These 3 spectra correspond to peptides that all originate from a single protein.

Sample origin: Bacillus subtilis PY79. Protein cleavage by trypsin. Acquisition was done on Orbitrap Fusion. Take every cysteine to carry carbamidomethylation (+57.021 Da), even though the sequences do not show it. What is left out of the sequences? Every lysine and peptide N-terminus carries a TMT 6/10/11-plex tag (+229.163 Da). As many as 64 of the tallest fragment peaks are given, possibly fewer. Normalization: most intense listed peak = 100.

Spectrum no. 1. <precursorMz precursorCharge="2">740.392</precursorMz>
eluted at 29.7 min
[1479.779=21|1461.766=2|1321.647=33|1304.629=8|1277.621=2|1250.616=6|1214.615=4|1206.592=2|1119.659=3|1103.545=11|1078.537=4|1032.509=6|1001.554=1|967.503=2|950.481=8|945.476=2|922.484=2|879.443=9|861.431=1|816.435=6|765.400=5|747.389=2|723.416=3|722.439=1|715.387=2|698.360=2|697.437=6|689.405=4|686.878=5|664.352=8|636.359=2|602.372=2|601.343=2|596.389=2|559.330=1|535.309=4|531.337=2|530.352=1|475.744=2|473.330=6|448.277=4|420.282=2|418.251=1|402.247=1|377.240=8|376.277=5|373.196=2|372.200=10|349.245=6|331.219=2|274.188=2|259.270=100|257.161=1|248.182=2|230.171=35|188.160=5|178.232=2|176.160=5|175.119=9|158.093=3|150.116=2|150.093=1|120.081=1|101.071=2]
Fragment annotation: y1 +R = 175.119, y2 +V = 274.188, y3 +Q = 402.247, y5 +AQ = 601.343, y6 +N = 715.387, y7 +T = 816.435, y8 +E = 945.476, y9 +S = 1032.509, y10 +A = 1103.545, b1 +F = 377.240, b2 +A = 448.277, b3 +S = 535.309, b4 +E = 664.352, b5 +T = 765.400, b6 +N = 879.443, b7 +A = 950.481, b8 +Q = 1078.537, b9 +Q = 1206.592, y1-NH3 = 158.093, y2-NH3 = 257.161, y6-NH3 = 698.360, b5-H2O = 747.389, b6-H2O = 861.431, a1 = 349.245, a2 = 420.282, a4 = 636.359, a7 = 922.484, prec = 1479.779, imm Q = 101.071, imm F = 120.081, intact tag = 230.171
Sequence: FASETNAQQVR - 99%

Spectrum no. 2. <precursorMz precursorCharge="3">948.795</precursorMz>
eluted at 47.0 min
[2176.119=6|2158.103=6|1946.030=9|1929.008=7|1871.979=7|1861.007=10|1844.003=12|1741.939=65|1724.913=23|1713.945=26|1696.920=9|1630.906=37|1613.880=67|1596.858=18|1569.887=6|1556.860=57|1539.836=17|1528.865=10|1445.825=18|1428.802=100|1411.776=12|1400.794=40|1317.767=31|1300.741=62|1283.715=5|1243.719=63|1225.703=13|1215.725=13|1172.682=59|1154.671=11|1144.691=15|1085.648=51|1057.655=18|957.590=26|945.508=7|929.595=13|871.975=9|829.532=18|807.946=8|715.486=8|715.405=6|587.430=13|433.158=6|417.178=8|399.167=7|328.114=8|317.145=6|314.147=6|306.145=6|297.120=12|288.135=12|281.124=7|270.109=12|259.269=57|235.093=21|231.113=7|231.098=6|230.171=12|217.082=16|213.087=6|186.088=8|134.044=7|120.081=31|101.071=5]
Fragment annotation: y1 +D = 134.044, y2 +T = 235.093, b1 +K = 587.430, b2 +Q = 715.486, b3 +N = 829.532, b4 +Q = 957.590, b5 +Q = 1085.648, b6 +S = 1172.682, b7 +A = 1243.719, b8 +G = 1300.741, b9 +Q = 1428.802, b10 +Q = 1556.860, b11 +G = 1613.880, b12 +Q = 1741.939, b14 +FG = 1946.030, b16 +TE = 2176.119, y2-H2O = 217.082, y4-H2O = 433.158, b6-H2O = 1154.671, b7-H2O = 1225.703, b8-NH3 = 1283.715, b9-NH3 = 1411.776, b10-NH3 = 1539.836, b11-NH3 = 1596.858, b12-NH3 = 1724.913, b13-NH3 = 1871.979, b14-NH3 = 1929.008, b16-H2O = 2158.103, a4 = 929.595, a5 = 1057.655, a6 = 1144.691, a7 = 1215.725, a10 = 1528.865, a12 = 1713.945, int(GQ) = 186.088, int(TE-H2O) = 213.087, int(TE) = 231.098, int(FGT-H2O) = 288.135, int(FGT) = 306.145, int(GQQ) = 314.147, imm Q = 101.071, imm F = 120.081, intact tag = 230.171
Sequence: KQNQQSAGQQGQFGTEFASETD - 99%

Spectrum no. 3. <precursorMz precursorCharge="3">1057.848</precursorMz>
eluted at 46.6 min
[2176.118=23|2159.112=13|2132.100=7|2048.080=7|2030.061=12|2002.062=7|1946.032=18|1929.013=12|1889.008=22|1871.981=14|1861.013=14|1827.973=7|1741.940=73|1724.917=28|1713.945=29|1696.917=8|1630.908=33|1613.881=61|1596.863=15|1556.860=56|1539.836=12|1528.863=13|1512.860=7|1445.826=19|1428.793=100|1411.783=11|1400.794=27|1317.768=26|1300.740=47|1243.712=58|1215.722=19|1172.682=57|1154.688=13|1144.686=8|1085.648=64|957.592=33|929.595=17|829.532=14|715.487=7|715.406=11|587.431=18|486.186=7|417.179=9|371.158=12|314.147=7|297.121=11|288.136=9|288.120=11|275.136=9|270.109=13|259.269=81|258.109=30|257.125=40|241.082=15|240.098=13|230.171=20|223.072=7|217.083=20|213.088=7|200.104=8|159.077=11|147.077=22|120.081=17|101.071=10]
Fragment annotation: y1 +Q = 147.077, y2 +Q = 275.136, b1 +K = 587.431, b2 +Q = 715.487, b3 +N = 829.532, b4 +Q = 957.592, b5 +Q = 1085.648, b6 +S = 1172.682, b7 +A = 1243.712, b8 +G = 1300.740, b9 +Q = 1428.793, b10 +Q = 1556.860, b11 +G = 1613.881, b12 +Q = 1741.940, b13 +F = 1889.008, b14 +G = 1946.032, b16 +TE = 2176.118, y2-H2O = 257.125, y2-NH3 = 258.109, b9-NH3 = 1411.783, b10-NH3 = 1539.836, b11-NH3 = 1596.863, b12-NH3 = 1724.917, b13-NH3 = 1871.981, b14-NH3 = 1929.013, b15-NH3 = 2030.061, b16-NH3 = 2159.112, a4 = 929.595, a6 = 1144.686, a7 = 1215.722, a10 = 1528.863, a12 = 1713.945, a13 = 1861.013, int(SA) = 159.077, int(AQ) = 200.104, int(SE) = 217.083, int(GTE-H2O) = 270.109, int(GTE) = 288.120, int(GQQ) = 314.147, imm Q = 101.071, imm F = 120.081, intact tag = 230.171
Sequence: KQNQQSAGQQGQFGTEFASETDAQQ - 99%

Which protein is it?
Small, acid-soluble spore protein gamma-type (sspE, P07784).

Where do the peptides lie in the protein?
FASETNAQQVR (33-43), KQNQQSAGQQGQFGTEFASETD (44-65), KQNQQSAGQQGQFGTEFASETDAQQ (44-68).

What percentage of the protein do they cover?
They cover 36 of 84 residues (43%).